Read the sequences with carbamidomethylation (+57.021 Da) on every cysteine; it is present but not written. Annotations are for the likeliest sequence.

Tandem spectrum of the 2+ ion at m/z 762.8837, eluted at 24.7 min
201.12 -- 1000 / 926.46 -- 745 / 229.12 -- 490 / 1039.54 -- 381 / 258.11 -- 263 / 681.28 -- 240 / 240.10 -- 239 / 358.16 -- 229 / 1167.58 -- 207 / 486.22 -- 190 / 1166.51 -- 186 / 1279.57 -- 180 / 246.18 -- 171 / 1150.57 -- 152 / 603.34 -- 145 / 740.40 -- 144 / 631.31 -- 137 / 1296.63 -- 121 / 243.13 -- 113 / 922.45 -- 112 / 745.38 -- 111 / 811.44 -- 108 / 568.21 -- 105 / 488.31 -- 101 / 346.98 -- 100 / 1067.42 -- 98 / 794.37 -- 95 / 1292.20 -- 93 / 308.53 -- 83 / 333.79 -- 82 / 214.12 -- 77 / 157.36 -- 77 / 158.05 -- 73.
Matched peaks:
a2: 201.12
b2: 229.12
int EQ-H2O: 240.10
int LE: 243.13
y2: 246.18
int EQ: 258.11
b3: 358.16
b4: 486.22
y4: 488.31
y5: 603.34
y6: 740.40
y7: 811.44
y8: 926.46
y9: 1039.54
y10-NH3: 1150.57
b10: 1166.51
y10: 1167.58
b11: 1279.57
y11: 1296.63
Hits:
1. DLEQIDAHDEIVK	0.99
Theoretical neutral mass: 1523.7468 Da
Bonds covered: 10 of 12
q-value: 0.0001
Observed mass: 1523.753 Da
Order taken from the database: D1-L2, V12-K13

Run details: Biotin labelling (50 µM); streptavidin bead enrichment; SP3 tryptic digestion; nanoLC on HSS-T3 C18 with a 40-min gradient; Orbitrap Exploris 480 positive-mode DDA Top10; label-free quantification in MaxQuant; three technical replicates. The sample: organism: Plasmodium falciparum; strain: NF54; extract: streptavidin pull-down of biotinylated proteins; method: nanoLC-MS/MS Orbitrap Exploris 480 DDA positive mode. Peptides were generated by digestion with trypsin. MS/MS fragmentation: HCD.